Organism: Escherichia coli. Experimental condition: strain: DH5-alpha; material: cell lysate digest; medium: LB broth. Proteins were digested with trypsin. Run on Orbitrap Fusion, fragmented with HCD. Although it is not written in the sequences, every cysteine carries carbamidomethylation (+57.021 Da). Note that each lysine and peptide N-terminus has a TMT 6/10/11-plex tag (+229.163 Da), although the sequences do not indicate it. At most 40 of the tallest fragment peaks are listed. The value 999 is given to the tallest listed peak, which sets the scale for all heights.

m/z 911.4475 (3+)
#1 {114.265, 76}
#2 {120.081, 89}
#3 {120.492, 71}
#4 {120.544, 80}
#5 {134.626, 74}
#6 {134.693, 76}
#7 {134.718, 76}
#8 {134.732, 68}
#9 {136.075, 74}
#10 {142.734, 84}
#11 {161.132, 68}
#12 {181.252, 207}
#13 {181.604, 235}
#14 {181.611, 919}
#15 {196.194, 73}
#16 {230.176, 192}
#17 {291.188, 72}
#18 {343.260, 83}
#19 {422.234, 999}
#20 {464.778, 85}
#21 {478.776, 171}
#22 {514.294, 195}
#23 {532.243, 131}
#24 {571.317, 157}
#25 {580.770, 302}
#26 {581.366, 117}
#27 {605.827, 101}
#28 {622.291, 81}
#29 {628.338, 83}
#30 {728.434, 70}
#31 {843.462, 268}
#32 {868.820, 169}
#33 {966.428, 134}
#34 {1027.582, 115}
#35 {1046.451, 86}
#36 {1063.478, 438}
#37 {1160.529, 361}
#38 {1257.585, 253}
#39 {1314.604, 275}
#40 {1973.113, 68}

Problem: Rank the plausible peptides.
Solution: ITHFDLANNYGPPPGSAEENFGR [very strong, 99%]

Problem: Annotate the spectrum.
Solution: 622.291 is y5 | 966.428 is y9 | 1063.478 is y10 | 532.243 is y10^2 | 1160.529 is y11 | 580.770 is y11^2 | 1257.585 is y12 | 1314.604 is y13 | 343.260 is b1 | 581.366 is b3 | 291.188 is b3^2 | 728.434 is b4 | 843.462 is b5 | 422.234 is b5^2 | 478.776 is b6^2 | 1027.582 is b7 | 514.294 is b7^2 | 571.317 is b8^2 | 628.338 is b9^2 | 1046.451 is y10-NH3 | 120.081 is imm F | 136.075 is imm Y

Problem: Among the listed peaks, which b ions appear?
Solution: b1, b3, b4, b5, b6, b7, b8 and b9.